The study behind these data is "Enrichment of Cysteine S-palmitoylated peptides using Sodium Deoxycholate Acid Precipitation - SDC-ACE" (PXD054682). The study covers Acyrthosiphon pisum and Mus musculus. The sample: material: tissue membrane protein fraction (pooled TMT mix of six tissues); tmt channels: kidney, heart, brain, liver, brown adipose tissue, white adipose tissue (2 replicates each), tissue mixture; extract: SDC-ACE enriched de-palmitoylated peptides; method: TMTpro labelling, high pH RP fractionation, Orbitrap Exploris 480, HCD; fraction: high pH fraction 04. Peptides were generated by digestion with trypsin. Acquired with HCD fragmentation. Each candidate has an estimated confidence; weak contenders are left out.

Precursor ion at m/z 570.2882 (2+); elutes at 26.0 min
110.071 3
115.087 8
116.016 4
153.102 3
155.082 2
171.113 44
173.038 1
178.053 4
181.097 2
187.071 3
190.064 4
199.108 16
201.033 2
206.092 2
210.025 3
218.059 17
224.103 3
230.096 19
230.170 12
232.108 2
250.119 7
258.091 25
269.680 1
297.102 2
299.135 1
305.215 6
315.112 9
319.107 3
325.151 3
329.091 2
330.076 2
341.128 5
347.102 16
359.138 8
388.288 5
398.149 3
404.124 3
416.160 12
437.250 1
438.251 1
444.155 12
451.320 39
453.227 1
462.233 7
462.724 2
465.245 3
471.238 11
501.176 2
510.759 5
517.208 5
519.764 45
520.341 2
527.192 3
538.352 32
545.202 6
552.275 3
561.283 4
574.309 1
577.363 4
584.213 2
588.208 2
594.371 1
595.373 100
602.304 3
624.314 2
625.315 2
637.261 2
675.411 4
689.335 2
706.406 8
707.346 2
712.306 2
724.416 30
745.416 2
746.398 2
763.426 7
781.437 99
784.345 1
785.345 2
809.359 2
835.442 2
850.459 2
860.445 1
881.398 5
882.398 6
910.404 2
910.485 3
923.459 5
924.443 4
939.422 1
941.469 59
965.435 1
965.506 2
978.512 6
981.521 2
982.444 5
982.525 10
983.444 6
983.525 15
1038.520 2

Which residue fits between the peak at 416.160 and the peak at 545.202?
Spacing 129.042 -> glutamate (E), residue mass 129.043.

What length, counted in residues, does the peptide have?
Residue count: 8.

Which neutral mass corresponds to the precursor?
A neutral mass of 1138.562 Da follows from (m/z − 1.00728) × 2.

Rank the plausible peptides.
TPC(cam)GEGSK(tmtpro), probability 99%

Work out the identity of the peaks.
ion	m/z
y3	595.373
y5	781.437
y6	941.469
y7++	519.764
a2	171.113
y1	451.320
y2	538.352
y4	724.416
int. PC(cam)	258.091
int. PC(cam)-CO	230.096
int. C(cam)G	218.059
b2	199.108
int. C(cam)GE	347.102
int. PC(cam)GE	444.155
b4	416.160
y6++	471.238
int. PC(cam)G	315.112
b3	359.138
y4-H2O	706.406
y6-H2O++	462.233
y5-H2O	763.426
intact tag	305.215
b5	545.202
y6-H2O	923.459
a5	517.208
y7-H2O++	510.759
b3-H2O	341.128
y6-NH3	924.443
precursor-H2O++	561.283
y3-H2O	577.363
int. C(cam)G-CO	190.064
b4-H2O	398.149
int. C(cam)GEG	404.124
int. GE	187.071
b5-H2O	527.192
b6-H2O	584.213
y6-NH3++	462.724
b2-H2O	181.097
int. C(cam)GE-H2O	329.091
int. PC(cam)GEGS	588.208
y7	1038.520
int. PC(cam)GEG	501.176
y2-H2O	520.341

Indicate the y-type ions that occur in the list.
y1, y2, y3, y4, y5, y6 and y7.

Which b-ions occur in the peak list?
b2, b3, b4 and b5.

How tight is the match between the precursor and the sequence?
Computed m/z 570.2879, giving +0.5 ppm error.